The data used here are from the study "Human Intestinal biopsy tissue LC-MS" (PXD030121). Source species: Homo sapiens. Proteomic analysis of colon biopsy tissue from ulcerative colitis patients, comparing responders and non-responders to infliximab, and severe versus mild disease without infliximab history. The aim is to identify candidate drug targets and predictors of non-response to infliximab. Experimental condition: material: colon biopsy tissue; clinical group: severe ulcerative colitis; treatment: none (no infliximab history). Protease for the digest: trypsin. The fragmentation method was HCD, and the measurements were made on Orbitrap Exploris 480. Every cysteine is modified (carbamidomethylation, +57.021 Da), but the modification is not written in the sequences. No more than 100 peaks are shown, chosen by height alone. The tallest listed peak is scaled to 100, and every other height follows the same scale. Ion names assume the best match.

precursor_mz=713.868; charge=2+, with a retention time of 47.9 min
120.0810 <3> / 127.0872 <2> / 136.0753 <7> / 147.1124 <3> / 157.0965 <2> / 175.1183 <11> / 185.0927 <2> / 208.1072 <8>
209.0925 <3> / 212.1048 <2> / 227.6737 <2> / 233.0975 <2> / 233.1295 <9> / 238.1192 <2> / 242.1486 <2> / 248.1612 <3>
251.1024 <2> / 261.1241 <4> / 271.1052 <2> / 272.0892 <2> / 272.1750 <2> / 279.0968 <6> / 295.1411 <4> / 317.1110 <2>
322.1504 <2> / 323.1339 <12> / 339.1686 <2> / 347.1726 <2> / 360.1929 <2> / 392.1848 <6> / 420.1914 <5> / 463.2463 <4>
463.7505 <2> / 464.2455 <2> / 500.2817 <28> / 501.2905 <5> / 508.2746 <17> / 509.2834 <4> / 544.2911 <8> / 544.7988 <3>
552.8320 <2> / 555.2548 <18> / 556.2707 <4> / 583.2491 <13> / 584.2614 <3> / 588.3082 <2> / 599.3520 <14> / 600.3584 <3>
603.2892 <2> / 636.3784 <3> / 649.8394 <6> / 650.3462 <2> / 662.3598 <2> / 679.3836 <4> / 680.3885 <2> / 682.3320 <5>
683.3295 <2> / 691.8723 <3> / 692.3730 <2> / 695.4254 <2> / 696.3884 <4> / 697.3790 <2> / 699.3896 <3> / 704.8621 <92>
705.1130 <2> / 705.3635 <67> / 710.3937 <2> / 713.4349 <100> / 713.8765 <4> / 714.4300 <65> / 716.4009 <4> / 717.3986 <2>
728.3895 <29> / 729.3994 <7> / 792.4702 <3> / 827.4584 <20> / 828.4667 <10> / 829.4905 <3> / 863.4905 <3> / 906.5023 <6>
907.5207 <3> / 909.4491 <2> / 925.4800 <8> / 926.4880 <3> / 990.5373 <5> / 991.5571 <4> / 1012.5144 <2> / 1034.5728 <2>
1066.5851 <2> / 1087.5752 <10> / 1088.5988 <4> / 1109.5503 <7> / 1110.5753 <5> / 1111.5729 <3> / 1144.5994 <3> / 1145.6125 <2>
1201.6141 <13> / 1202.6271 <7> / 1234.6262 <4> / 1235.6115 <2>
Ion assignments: 175.1183: y1; 500.2817: y4; 599.3520: y5; 728.3895: y6; 827.4584: y7; 1087.5752: y9; 544.2911: y9^2; 1144.5994: y10; 1201.6141: y11; 649.8394: y12^2; 208.1072: b2-H2O; 209.0925: b2-NH3; 322.1504: b4-H2O; 323.1339: b4-NH3; 420.1914: b5-NH3; 583.2491: b6-NH3; 909.4491: b9-H2O; 704.8621: prec-H2O^2; 233.1295: int. PY-CO; 261.1241: int. PY; 360.1929: int. PYV; 136.0753: imm Y; 600.3584: y5 isotope; 650.3462: y12^2 isotope; 705.3635: prec-H2O^2 isotope; 729.3994: y6 isotope; 828.4667: y7 isotope; 1145.6125: y10 isotope; 1202.6271: y11 isotope
Ranking:
  QPGGPYVEVPLDR	firm
Modifications: none
Cleavages seen: 9 of 12
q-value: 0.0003
Protein: Cell cycle control protein 50B (TMEM30B, Q3MIR4)
Species: Homo sapiens
Neutral mass: 1425.721 Da
Residues whose order the peaks leave open: P5-Y6, P10-D12